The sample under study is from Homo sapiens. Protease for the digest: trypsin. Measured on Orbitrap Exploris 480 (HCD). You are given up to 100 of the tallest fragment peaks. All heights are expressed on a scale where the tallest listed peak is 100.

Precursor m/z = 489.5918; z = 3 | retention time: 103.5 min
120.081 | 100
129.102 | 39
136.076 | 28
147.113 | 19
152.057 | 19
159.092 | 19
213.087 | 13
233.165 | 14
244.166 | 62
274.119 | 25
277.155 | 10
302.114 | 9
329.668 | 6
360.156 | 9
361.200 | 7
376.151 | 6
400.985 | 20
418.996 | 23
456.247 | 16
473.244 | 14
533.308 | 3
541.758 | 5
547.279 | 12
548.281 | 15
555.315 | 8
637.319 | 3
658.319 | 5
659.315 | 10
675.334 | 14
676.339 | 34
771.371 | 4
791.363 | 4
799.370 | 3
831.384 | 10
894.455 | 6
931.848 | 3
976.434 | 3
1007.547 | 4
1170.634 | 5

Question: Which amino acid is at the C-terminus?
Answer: K = lysine.

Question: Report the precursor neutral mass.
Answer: It is 1465.754 Da, since (m/z − 1.00728) × 3 gives that value.

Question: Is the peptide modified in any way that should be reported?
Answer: None.

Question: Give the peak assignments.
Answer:
- imm(F), 120.08
- y1-H2O, 129.10
- imm(Y), 136.08
- y1, 147.11
- int. PD, 213.09
- y2, 244.17
- b2, 277.16
- int. PDF, 360.16
- int. YPD, 376.15
- y4, 456.25
- int. PDFI, 473.24
- y5, 555.32
- a6, 771.37
- b6, 799.37

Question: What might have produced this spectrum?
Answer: IYYPDFIVPDPK
Probability: 0.99
Alternative assignments: none

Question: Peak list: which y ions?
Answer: y1, y2, y4 and y5.

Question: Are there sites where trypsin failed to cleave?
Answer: Missed cleavages: none.

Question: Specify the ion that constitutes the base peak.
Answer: At m/z 120.081: imm(F), corresponding to the immonium ion of phenylalanine.

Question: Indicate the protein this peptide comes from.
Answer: DNA ligase 3 (LIG3, P49916), residues 766 to 777.